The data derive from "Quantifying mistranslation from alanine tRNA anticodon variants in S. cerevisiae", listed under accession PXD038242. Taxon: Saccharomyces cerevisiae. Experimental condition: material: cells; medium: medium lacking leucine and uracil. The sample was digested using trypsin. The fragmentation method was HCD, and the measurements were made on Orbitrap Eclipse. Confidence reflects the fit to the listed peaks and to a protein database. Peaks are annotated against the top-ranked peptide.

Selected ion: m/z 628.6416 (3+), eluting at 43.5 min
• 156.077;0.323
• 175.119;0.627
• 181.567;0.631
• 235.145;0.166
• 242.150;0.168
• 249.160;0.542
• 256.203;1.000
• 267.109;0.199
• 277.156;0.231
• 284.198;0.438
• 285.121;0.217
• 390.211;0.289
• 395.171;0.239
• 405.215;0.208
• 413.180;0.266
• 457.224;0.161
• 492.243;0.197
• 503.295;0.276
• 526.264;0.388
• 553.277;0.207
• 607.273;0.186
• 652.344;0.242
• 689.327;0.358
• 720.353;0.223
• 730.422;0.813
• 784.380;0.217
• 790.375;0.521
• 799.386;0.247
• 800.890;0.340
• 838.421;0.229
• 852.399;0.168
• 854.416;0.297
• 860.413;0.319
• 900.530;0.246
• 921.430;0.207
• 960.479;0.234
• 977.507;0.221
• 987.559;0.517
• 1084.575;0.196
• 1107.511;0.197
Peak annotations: y1 +H 156.077, y2 +E 285.121, y3 +Q 413.180, y4 +L 526.264, y5 +Y 689.327, y6 +T 790.375, y7 +K(ac) 960.479, b2 +IY 277.156, y2-H2O 267.109, y3-H2O 395.171, a2 249.160, internal YLQ 405.215
Peptide call: IYTTNETTK(ac)TYLQEH (prob. 0.99)
Modifications: acetylation on K9; Molecular formula: C83H126N20O30; Theoretical neutral mass: 1882.8949 Da; Mass error: +4.3 ppm; Matched intensity: 29%; Cleavages seen: 8 of 14; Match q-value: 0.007; Termini: one end was not made by the enzyme; Residues the ladder does not order: I1-Y2, T3-T8